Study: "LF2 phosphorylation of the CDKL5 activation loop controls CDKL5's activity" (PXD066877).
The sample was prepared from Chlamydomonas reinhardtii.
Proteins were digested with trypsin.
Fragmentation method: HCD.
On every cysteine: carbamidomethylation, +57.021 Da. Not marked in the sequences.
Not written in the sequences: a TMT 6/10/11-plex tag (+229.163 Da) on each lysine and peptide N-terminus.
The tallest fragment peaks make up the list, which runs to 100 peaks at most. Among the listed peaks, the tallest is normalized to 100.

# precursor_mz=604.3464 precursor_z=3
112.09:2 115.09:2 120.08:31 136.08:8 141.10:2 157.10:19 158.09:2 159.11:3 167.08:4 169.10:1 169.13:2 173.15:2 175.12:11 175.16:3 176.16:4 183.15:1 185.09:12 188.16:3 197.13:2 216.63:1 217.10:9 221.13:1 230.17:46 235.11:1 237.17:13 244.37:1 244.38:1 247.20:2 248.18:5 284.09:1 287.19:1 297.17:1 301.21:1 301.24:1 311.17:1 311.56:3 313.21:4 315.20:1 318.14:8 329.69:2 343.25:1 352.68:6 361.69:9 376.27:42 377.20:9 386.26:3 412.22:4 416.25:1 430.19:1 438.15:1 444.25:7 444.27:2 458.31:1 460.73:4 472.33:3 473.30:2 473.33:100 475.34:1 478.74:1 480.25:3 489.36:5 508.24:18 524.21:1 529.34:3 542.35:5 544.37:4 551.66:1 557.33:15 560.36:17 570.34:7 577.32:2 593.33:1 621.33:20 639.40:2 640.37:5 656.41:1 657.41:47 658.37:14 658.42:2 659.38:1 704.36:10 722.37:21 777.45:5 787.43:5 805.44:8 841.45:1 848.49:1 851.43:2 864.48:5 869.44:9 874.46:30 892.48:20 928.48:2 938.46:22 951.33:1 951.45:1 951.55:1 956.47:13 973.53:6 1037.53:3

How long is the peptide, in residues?
12 residues long.

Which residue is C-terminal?
That is lysine (K).

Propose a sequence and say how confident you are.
{"M(+15.99)MLTFSVVPSPK": "90%", "MM(+15.99)LTFSVVPSPK": "5%"}
Same sequence; the site is what is uncertain.

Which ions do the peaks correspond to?
120.08  imm F
157.10  int(PS-CO)
167.08  int(PS-H2O)
169.13  int(VP-CO)
185.09  int(PS)
197.13  int(VP)
217.10  int(FS-H2O)
230.17  tag ion
235.11  int(FS)
237.17  y2++
376.27  y1
377.20  b1
444.25  b2-CH4SO
473.33  y2
480.25  a2
508.24  b2
542.35  y3-H2O
557.33  b3-CH4SO
560.36  y3
593.33  a3
621.33  b3
639.40  y4-H2O
657.41  y4
704.36  b4-H2O
722.37  b4
805.44  b5-CH4SO
841.45  a5
851.43  b5-H2O
869.44  b5
892.48  b6-CH4SO
928.48  a6
938.46  b6-H2O
956.47  b6
1037.53  b7-H2O

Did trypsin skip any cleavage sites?
None.

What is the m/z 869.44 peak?
Assignment for m/z 869.44: b5, i.e. the first 5 residues (MMLTF), charge 1+.